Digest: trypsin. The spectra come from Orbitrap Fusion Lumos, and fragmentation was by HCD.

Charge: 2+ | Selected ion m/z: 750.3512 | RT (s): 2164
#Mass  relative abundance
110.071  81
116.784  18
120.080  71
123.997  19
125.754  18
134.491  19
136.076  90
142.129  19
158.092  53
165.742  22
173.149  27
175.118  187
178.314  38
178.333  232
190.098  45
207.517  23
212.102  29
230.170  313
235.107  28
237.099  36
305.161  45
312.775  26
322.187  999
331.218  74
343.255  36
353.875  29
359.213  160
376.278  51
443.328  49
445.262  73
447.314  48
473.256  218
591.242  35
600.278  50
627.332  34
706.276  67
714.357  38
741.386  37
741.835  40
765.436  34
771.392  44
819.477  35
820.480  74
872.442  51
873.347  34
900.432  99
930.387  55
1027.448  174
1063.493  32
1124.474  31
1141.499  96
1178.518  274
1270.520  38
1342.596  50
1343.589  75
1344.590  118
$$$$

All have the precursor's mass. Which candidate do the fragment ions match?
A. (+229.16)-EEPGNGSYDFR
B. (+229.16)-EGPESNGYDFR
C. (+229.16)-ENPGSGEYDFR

Option: C; peptide: (+229.16)-ENPGSGEYDFR.

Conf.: 99%
Fragment annotation:
m/z 322.187: y2
m/z 230.170: intact tag
m/z 1178.518: b9
m/z 473.256: b2
m/z 175.118: y1
m/z 1027.448: y9
m/z 359.213: b1
m/z 900.432: b7
m/z 1141.499: y10
m/z 136.076: imm. Y
m/z 331.218: a1
m/z 445.262: a2
m/z 120.080: imm. F
m/z 930.387: y8
m/z 158.092: y1-NH3
m/z 600.278: y4
m/z 305.161: y2-NH3
m/z 771.392: b6
m/z 741.835: p-NH3++
m/z 714.357: b5
m/z 591.242: int PGSGEY
m/z 627.332: b4
m/z 1063.493: b8
m/z 1124.474: y10-NH3
m/z 212.102: int NP